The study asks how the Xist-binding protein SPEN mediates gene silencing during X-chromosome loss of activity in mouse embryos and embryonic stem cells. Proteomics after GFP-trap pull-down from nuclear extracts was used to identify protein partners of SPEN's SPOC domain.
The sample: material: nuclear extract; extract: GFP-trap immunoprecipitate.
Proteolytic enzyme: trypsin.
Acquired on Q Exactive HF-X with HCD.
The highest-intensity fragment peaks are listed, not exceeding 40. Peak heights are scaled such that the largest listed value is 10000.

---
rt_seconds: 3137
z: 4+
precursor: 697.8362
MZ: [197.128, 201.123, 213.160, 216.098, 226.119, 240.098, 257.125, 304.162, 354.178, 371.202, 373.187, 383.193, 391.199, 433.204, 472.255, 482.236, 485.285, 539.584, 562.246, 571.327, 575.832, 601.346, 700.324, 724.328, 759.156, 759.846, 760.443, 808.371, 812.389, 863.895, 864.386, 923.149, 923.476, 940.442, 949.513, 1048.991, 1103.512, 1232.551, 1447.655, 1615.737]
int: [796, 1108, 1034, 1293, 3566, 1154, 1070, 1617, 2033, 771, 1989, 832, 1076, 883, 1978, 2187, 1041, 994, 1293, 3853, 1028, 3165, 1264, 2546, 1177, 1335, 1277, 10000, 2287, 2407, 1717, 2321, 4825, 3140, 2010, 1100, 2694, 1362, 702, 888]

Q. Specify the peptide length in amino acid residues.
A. A total of 25 residues.

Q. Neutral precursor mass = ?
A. Neutral mass: 2787.316 Da; formula: (m/z − 1.00728) × 4.

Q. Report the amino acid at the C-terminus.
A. R, that is, arginine.

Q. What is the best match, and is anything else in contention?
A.
  AAFTVTTPQQQPASQEYGAHLEEER [firm, 99%]

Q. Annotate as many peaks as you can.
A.
808.371: y14(2+)
226.119: int. PQ
940.442: y8
1103.512: y9
724.328: y12(2+)
863.895: y15-NH3(2+)
812.389: y6
482.236: int. PQQQ
354.178: int. PQQ
373.187: b4-H2O
472.255: b5-H2O
304.162: y2
1232.551: y10
759.846: y13(2+)
216.098: int. SQ
562.246: y4
201.123: int. TV
1048.991: y18(2+)
391.199: b4
257.125: int. QQ
1615.737: y14
433.204: y3
1447.655: y12

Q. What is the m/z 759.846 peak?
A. For m/z 759.846, the assignment is y13(2+): the last 13 residues (ASQEYGAHLEEER), charge 2+.